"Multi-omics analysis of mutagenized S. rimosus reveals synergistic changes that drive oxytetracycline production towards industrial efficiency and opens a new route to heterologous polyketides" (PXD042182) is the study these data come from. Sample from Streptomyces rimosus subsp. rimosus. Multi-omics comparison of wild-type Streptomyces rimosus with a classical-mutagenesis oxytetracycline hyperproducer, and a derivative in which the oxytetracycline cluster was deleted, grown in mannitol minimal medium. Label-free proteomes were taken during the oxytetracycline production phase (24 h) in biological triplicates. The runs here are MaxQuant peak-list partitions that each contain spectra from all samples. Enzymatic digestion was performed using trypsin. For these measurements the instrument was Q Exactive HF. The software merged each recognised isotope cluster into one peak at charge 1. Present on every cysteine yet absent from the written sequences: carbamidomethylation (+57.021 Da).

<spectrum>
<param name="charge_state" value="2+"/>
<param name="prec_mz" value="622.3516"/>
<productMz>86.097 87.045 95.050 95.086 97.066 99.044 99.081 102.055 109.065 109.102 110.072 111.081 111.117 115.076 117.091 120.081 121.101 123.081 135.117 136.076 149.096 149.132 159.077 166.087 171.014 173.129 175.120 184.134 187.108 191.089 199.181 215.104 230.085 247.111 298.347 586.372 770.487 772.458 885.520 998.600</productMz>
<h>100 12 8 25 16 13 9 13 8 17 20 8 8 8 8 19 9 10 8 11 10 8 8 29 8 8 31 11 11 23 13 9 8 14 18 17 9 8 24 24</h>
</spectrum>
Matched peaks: 175.120 y1 +R; 772.458 y6; 159.077 b2 +TG; 86.097 immonium L/I; 102.055 immonium E
Sequences that fit:
#1 TGEALIIELER: outside chance, 35%
#2 GLRAAVAMGELR: outside chance, 10%
Another sequence also explains some of the peaks.